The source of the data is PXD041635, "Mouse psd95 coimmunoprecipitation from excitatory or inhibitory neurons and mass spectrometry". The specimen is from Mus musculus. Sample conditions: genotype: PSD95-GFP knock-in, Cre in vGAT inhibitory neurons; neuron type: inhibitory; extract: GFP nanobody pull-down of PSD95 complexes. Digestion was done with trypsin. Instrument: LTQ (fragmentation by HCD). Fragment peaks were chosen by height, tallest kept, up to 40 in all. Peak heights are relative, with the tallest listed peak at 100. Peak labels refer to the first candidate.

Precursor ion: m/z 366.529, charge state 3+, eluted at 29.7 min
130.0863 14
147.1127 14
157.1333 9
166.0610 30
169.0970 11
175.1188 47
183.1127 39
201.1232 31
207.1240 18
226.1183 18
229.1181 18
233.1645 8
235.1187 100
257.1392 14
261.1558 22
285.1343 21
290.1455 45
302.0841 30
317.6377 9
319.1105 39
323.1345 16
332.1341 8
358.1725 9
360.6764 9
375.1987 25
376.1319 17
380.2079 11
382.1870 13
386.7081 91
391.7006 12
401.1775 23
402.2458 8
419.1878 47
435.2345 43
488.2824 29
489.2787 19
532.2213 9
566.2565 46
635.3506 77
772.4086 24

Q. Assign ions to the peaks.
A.
147.1127 → y1 +K
261.1558 → y2 +N
375.1987 → y3 +N
488.2824 → y4 +L
635.3506 → y5 +F
772.4086 → y6 +H
386.7081 → y6++
435.2345 → y7++ +P
229.1181 → b2 +LD
130.0863 → y1-NH3
358.1725 → y3-NH3
201.1232 → a2
382.1870 → int. PHF

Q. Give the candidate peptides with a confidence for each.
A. LDPHFLNNK (high)

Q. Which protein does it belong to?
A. Ankyrin repeat and BTB/POZ domain-containing protein 2 (Abtb2, Q7TQI7), residues 833 to 841; the same sequence is also encoded elsewhere (other genes: 1).

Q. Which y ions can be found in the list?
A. y1, y2, y3, y4, y5, y6 and y7.